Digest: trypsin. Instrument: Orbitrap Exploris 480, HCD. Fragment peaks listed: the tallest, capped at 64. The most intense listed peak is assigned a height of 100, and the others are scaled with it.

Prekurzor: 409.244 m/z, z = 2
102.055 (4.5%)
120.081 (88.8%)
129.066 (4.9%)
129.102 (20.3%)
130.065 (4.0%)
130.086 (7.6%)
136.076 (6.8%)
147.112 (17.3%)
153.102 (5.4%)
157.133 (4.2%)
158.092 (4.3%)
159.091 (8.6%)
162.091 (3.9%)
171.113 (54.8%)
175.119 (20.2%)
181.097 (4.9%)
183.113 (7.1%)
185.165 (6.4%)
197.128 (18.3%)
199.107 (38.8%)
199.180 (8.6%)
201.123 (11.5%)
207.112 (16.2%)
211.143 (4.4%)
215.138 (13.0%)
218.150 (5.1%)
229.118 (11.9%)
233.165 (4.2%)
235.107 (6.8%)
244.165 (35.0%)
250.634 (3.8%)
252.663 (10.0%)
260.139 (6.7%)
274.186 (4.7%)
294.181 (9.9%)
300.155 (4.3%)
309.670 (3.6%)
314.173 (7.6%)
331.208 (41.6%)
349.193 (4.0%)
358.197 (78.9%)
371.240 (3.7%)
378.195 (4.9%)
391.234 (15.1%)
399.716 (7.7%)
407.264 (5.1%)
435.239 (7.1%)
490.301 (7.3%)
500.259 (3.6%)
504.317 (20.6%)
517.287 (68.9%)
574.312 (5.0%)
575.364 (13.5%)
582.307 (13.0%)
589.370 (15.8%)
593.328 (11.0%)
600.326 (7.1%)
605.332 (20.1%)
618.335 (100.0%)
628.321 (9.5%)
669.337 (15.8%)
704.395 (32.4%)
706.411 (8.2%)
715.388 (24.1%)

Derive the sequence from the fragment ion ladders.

Taking the precursor at m/z 409.244 with its charge of 2+, we get a neutral mass of 816.473 Da.

y series | from C-terminus | start H2O + H+ (19.018):
y1 147.112: +128.094 = K
y2 244.165: +97.053 = P
y3 391.234: +147.069 = F
y4 490.301: +99.067 = V
y5 589.370: +99.069 = V
y6 704.395: +115.025 = D
The whole peptide (MH+) lies 113.09 above the last y ion, matching L/I

The match is the peptide LDVVFPK. Its calculated mass is 816.475 Da. The steps do not tell L from I, so the letters chosen there are not shown by the ladders.

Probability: 0.99
Interpreted peaks:
mz,ion
120.081,Imm-F
244.165,y2
704.395,y6
129.102,y1-H2O
147.112,y1
589.370,y5
391.234,y3
229.118,b2
201.123,a2
314.173,internal-DVV
130.086,y1-NH3
490.301,y4